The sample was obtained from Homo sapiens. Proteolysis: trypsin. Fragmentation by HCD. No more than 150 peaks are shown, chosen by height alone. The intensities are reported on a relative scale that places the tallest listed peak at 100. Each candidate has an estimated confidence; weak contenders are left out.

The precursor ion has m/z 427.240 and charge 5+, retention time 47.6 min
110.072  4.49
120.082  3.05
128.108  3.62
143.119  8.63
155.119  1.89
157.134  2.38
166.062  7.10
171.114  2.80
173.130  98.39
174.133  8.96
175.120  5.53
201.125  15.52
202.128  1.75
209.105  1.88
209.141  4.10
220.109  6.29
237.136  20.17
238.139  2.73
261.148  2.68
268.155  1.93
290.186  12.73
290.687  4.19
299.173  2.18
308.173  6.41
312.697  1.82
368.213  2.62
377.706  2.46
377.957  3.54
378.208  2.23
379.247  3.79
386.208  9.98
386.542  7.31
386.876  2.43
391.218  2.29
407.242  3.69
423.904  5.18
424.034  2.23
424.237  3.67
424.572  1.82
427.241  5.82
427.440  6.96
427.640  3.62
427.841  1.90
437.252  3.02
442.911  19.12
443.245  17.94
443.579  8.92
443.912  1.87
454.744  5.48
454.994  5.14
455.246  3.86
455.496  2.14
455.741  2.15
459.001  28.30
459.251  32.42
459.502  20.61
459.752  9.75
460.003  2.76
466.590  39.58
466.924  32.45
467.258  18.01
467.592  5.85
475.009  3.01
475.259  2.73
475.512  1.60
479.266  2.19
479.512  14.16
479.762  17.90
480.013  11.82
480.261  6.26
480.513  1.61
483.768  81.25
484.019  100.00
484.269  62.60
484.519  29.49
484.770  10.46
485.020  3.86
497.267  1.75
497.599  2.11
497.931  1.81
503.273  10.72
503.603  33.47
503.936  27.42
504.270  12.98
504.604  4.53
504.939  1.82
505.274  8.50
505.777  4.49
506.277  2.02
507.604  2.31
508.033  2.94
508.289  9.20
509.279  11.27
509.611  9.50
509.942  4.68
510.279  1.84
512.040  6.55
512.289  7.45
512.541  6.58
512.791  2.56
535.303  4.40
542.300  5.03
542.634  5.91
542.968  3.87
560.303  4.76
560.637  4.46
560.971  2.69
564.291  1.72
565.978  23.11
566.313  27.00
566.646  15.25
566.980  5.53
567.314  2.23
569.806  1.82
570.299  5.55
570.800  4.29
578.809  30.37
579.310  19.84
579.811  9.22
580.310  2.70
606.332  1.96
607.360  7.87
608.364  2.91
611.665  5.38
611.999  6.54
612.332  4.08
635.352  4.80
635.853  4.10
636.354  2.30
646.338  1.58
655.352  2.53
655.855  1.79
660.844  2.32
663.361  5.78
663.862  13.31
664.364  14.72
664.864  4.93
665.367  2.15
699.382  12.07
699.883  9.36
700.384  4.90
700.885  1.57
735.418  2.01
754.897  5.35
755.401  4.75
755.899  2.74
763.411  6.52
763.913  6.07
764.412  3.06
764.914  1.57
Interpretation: SIVHAVQAGIFVERMYRR - medium; else SIVHAVQAGIFVERM[Oxidation]FRR - very low
Different peptides fit this precursor.
Precursor neutral mass: 2131.164 Da
What each peak is (top candidate): {"175.120": "y1", "391.218": "y5^2+", "261.148": "y5^3+", "455.741": "y6^2+", "578.809": "y8^2+", "386.208": "y8^3+", "635.352": "y9^2+", "423.904": "y9^3+", "663.862": "y10^2+", "442.911": "y10^3+", "699.382": "y11^2+", "466.590": "y11^3+", "763.411": "y12^2+", "509.279": "y12^3+", "542.300": "y13^3+", "565.978": "y14^3+", "611.665": "y15^3+", "201.125": "b2", "437.252": "b4", "508.289": "b5", "607.360": "b6", "735.418": "b7", "368.213": "b7^2+", "569.806": "y8-18^2+", "570.299": "y8-17^2+", "655.352": "y10-17^2+", "754.897": "y12-17^2+", "173.130": "a2", "427.241": "parent^5+", "143.119": "internal AV-28", "171.114": "internal AV", "209.105": "internal HA", "209.141": "internal VH-28", "237.136": "internal VH", "299.173": "internal AVQ", "308.173": "internal VHA", "407.242": "internal VHAV", "110.072": "Imm-H", "120.082": "Imm-F", "174.133": "a2 13C", "202.128": "b2 13C", "238.139": "internal VH 13C", "386.542": "y8^3+ 13C", "386.876": "y8^3+ 13C2", "424.237": "y9^3+ 13C", "424.572": "y9^3+ 13C2", "427.440": "parent^5+ 13C", "427.640": "parent^5+ 13C2", "427.841": "parent^5+ 13C3", "443.245": "y10^3+ 13C", "443.579": "y10^3+ 13C2", "443.912": "y10^3+ 13C3", "466.924": "y11^3+ 13C", "467.258": "y11^3+ 13C2", "467.592": "y11^3+ 13C3", "509.611": "y12^3+ 13C", "509.942": "y12^3+ 13C2", "510.279": "y12^3+ 13C3", "542.634": "y13^3+ 13C", "542.968": "y13^3+ 13C2", "566.313": "y14^3+ 13C", "566.646": "y14^3+ 13C2", "566.980": "y14^3+ 13C3", "570.800": "y8-17^2+ 13C", "579.310": "y8^2+ 13C", "579.811": "y8^2+ 13C2", "580.310": "y8^2+ 13C3", "608.364": "b6 13C", "611.999": "y15^3+ 13C", "612.332": "y15^3+ 13C2", "635.853": "y9^2+ 13C", "636.354": "y9^2+ 13C2", "655.855": "y10-17^2+ 13C", "664.364": "y10^2+ 13C", "664.864": "y10^2+ 13C2", "665.367": "y10^2+ 13C3", "699.883": "y11^2+ 13C", "700.384": "y11^2+ 13C2", "700.885": "y11^2+ 13C3", "755.401": "y12-17^2+ 13C", "755.899": "y12-17^2+ 13C2", "763.913": "y12^2+ 13C", "764.412": "y12^2+ 13C2", "764.914": "y12^2+ 13C3"}